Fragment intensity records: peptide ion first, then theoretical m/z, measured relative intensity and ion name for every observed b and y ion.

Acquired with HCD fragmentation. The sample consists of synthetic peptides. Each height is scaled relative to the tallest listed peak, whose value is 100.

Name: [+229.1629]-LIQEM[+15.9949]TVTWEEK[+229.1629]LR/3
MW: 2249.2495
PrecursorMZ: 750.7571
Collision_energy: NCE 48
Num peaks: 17
175.119 39 y1
288.203 7 y2
323.234 5 y3^2
343.254 100 b1
387.755 4 y4^2
456.338 57 b2
545.316 4 y6^2
584.397 31 b3
595.840 3 y7^2
645.374 4 y8^2
713.440 20 b4
774.503 5 y4
860.475 2 b5
903.546 3 y5
1089.625 3 y6
1190.673 4 y7
1289.741 1 y8

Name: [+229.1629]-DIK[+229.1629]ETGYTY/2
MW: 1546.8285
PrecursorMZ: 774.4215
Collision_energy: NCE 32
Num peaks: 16
182.081 6 y1
283.129 12 y2
345.197 31 b1
458.281 11 b2
472.794 34 b4^2
523.318 27 b5^2
551.829 63 b6^2
633.361 100 b7^2
683.885 66 b8^2
815.539 4 b3
944.582 6 b4
1045.629 3 b5
1090.562 9 y7
1102.651 7 b6
1203.646 14 y8
1265.714 5 b7

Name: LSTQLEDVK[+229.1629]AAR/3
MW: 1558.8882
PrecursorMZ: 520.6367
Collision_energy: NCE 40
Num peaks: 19
175.119 98 y1
201.123 16 b2
246.156 6 y2
317.193 9 y3
337.729 12 y4^2
387.263 87 y5^2
430.230 3 b4
444.777 37 y6^2
509.298 68 y7^2
565.840 100 y8^2
629.869 29 y9^2
674.451 3 y4
680.393 34 y10^2
723.909 35 y11^2
773.519 7 y5
888.546 6 y6
1017.589 10 y7
1130.673 6 y8
1243.710 3 b9

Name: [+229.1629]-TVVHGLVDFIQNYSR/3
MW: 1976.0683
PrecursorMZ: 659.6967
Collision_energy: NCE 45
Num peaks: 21
175.119 14 y1
262.151 3 y2
331.218 21 b1
333.710 48 b4^2
362.221 43 b5^2
418.763 4 b6^2
425.214 3 y3
430.286 55 b2
468.297 1 b7^2
525.811 5 b8^2
529.355 100 b3
539.257 5 y4
666.414 3 b4
667.316 7 y5
723.435 5 b5
780.400 5 y6
836.519 1 b6
927.468 11 y7
1042.495 7 y8
1141.564 4 y9
1311.669 1 y11

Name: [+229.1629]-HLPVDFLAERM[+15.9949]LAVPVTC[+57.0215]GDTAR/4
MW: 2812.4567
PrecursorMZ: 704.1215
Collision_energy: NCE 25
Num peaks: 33
338.721 1 b4^2
340.145 3 y6^2
347.204 2 y3
367.229 1 b1
390.669 5 y7^2
396.234 4 b5^2
462.231 1 y4
469.768 7 b6^2
480.313 4 b2
488.729 67 y9^2
518.948 15 b11^3
526.311 4 b7^2
538.264 3 y10^2
556.643 9 b12^3
561.829 2 b8^2
580.322 16 b13^3
613.345 1 b14^3
679.283 11 y6
704.401 84 b10^2
777.919 11 b11^2
780.331 31 y7
791.461 3 b5
834.461 12 b12^2
869.979 54 b13^2
879.399 7 y8
881.932 3 y16^2
919.513 100 b14^2
976.452 53 y9
1012.009 1 y18^2
1017.574 6 b16^2
1068.098 2 b17^2
1069.522 1 y19^2
1075.520 3 y10

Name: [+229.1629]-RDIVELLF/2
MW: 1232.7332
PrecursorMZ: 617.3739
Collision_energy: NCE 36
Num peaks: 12
166.086 18 y1
279.170 12 y2
357.229 10 b4^2
421.750 100 b5^2
478.292 63 b6^2
501.298 6 b2
534.834 16 b7^2
614.382 4 b3
713.451 6 b4
842.493 78 b5
955.577 40 b6
1068.661 6 b7

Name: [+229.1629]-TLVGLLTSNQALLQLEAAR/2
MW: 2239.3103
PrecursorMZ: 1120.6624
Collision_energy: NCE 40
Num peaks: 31
175.119 31 y1
246.156 5 y2
317.193 29 y3
331.218 95 b1
444.302 100 b2
446.236 8 y4
543.370 52 b3
559.320 11 y5
600.392 76 b4
687.378 8 y6
713.476 53 b5
800.462 11 y7
826.560 34 b6
913.547 9 y8
927.608 13 b7
984.584 13 y9
1014.640 3 b8
1112.642 12 y10
1128.683 5 b9
1226.685 9 y11
1256.741 6 b10
1313.717 17 y12
1327.778 7 b11
1414.765 26 y13
1440.862 4 b12
1527.849 23 y14
1553.946 2 b13
1640.933 8 y15
1697.954 32 y16
1797.023 14 y17
1910.107 7 y18

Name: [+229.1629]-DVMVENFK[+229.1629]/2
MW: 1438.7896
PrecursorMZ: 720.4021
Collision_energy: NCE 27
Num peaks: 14
345.197 100 b1
376.276 59 y1
444.266 85 b2
523.344 33 y2
575.306 84 b3
637.387 78 y3
674.374 73 b4
766.430 79 y4
803.417 58 b5
865.498 44 y5
917.460 22 b6
996.539 47 y6
1064.528 15 b7
1095.607 28 y7

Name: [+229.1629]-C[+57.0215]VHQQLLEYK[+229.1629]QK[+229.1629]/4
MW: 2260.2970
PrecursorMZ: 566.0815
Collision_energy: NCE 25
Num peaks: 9
377.697 67 b4^2
441.726 67 b5^2
498.268 67 b6^2
512.831 33 y4^2
577.353 67 y5^2
626.328 67 b3
633.895 100 y6^2
690.437 67 y7^2
754.466 67 y8^2

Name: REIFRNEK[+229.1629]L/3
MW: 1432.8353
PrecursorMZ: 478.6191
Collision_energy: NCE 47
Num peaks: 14
132.102 23 y1
286.151 100 b2
351.706 34 b5^2
399.235 87 b3
408.727 12 b6^2
473.249 20 b7^2
489.360 49 y2
518.311 83 y6^2
546.303 91 b4
618.402 17 y3
639.374 14 y8^2
702.405 11 b5
732.445 18 y4
945.490 22 b7

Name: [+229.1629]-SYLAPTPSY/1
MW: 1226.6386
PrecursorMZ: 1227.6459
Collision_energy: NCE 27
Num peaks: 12
317.202 2 b1
366.166 11 y3
480.266 10 b2
564.266 8 y5
593.350 33 b3
635.304 5 y6
664.387 100 b4
748.388 1 y7
761.440 4 b5
862.487 38 b6
911.451 1 y8
1046.572 7 b8

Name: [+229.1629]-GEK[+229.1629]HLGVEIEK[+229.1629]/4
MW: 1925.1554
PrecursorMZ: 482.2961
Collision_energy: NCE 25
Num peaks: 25
253.163 3 y2^2
304.189 5 b4^3
309.705 8 y3^2
341.883 6 b5^3
360.890 24 b6^3
374.226 1 y4^2
376.276 29 y1
387.250 4 b3^2
393.913 23 b7^3
436.927 100 b8^3
455.779 35 b4^2
474.622 24 b9^3
504.317 3 y9^3
505.318 63 y2
508.813 3 y7^2
512.321 10 b5^2
517.636 15 b10^3
540.832 14 b6^2
590.366 27 b7^2
618.402 33 y3
654.887 42 b8^2
711.429 6 b9^2
747.445 21 y4
846.513 3 y5
903.535 5 y6

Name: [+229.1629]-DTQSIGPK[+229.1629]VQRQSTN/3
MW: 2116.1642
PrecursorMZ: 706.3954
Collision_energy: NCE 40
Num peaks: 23
133.061 20 y1
234.108 5 y2
321.140 1 y3
345.197 100 b1
446.245 26 b2
574.303 50 b3
605.300 8 y5
643.379 29 b8^2
643.873 24 y9^2
661.335 71 b4
672.383 24 y10^2
692.914 17 b9^2
728.925 4 y11^2
733.359 9 y6
756.943 15 b10^2
772.441 5 y12^2
774.419 21 b5
831.441 19 b6
832.427 11 y7
886.994 11 y14^2
1286.738 4 y9
1343.759 10 y10
1543.875 3 y12